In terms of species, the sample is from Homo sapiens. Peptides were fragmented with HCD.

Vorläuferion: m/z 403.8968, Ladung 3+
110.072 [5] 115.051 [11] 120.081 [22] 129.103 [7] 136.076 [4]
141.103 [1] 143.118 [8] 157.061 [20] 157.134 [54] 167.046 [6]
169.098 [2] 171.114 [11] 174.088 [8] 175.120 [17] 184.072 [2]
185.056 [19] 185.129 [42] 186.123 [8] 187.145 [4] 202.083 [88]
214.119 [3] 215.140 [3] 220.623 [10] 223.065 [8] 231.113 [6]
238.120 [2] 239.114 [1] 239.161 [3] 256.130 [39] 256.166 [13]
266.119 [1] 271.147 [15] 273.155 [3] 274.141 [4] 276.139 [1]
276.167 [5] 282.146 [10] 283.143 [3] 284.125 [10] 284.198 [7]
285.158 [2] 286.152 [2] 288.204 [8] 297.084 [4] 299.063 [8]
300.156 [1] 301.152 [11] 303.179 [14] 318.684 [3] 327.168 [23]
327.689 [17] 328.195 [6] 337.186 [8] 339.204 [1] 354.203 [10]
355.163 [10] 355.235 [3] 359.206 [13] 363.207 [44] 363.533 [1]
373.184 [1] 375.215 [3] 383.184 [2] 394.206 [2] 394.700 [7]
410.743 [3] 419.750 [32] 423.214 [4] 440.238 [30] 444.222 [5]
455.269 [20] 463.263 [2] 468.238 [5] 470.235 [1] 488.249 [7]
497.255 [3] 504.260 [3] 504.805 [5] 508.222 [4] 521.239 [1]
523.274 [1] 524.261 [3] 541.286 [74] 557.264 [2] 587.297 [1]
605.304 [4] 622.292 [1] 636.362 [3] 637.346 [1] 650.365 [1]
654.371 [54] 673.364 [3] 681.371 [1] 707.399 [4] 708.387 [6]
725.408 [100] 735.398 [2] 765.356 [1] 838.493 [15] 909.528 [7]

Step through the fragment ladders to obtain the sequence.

For the precursor at m/z 403.8968 in charge state 3+, the neutral mass is 1208.669 Da.

y series from the C-terminal end, starting value H2O + H+ (19.018):
y1 175.120: +156.102 = R
y2 303.179: +128.059 = Q
y3 440.238: +137.059 = H
y4 541.286: +101.048 = T
y5 654.371: +113.085 = L/I
y6 725.408: +71.037 = A
y7 838.493: +113.085 = L/I
y8 909.528: +71.035 = A
How far from the last y ion to MH+? 300.15 = a gap, not read here

b ions read from the N-terminal end; the starting point is a proton (1.007):
b2 202.083: +201.076 = a gap that could be N + S
b3 301.152: +99.069 = V

Combined: [201.076]VALALTHQR. These steps give only the mass of each gap. L stands for leucine or isoleucine, which have the same mass.

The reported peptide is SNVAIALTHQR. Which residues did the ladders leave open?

201.076 Da is SN, whose residues add up to 201.075.
Total: 1208.663 Da calculated, 1208.669 Da from the precursor.

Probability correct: 99%
Ion assignments: 110.072 [H immonium], 143.118 [int. VA-CO], 157.134 [int. AI-CO], 171.114 [int. VA], 174.088 [a2], 175.120 [y1], 184.072 [b2-H2O], 185.056 [b2-NH3], 185.129 [int. AI], 186.123 [int. NV-CO], 187.145 [int. LT-CO], 202.083 [b2], 214.119 [int. NV], 215.140 [int. LT], 220.623 [y3++], 239.114 [int. TH], 256.166 [int. AIA], 271.147 [y4++], 273.155 [a3], 283.143 [b3-H2O], 284.125 [b3-NH3], 284.198 [int. VAI], 285.158 [int. NVA], 286.152 [y2-NH3], 301.152 [b3], 303.179 [y2], 318.684 [y5-H2O++], 327.689 [y5++], 354.203 [y6-H2O++], 355.163 [b4-NH3], 355.235 [int. VAIA], 363.207 [y6++], 410.743 [y7-H2O++], 419.750 [y7++], 423.214 [y3-NH3], 440.238 [y3], 455.269 [y8++], 504.805 [y9++], 523.274 [y4-H2O], 524.261 [y4-NH3], 541.286 [y4], 636.362 [y5-H2O], 637.346 [y5-NH3], 654.371 [y5], 707.399 [y6-H2O], 708.387 [y6-NH3], 725.408 [y6], 838.493 [y7], 909.528 [y8]